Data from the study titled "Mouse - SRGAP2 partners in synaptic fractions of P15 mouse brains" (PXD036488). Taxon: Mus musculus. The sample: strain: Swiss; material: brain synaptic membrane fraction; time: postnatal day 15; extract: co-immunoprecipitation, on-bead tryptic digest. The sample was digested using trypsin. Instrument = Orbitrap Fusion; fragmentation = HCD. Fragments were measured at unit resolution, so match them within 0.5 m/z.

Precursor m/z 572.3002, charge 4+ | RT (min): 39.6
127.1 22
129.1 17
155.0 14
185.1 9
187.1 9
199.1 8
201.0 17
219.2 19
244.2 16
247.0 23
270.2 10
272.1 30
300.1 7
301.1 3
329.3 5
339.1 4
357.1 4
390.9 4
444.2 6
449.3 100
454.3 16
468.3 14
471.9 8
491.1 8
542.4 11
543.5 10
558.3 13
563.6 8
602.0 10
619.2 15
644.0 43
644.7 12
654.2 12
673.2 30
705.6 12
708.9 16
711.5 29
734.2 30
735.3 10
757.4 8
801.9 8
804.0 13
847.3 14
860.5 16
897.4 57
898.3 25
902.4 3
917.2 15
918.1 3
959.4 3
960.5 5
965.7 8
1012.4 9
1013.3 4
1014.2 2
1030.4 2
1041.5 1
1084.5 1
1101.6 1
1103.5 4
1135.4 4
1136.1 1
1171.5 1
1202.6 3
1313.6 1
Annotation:
a2 127.1
b2 155.0
b3 270.2
b4-H2O 339.1
b4 357.1
b5 454.3
y4 491.1
y5 619.2
y16^3 644.0
y17^3 673.2
b13-H2O^2 or y18^3 711.5
y6 734.2
y6+i 735.3
y13^2 804.0
y7 847.3
y14^2 860.5
y15^2 917.2
y8 960.5
y16^2 965.7
Call: GPDSPLLQRPQHLIDQGQMR 99%
Elemental formula: C97H160N32O30S; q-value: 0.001; Species: Mus musculus; Precursor neutral mass: 2285.172 Da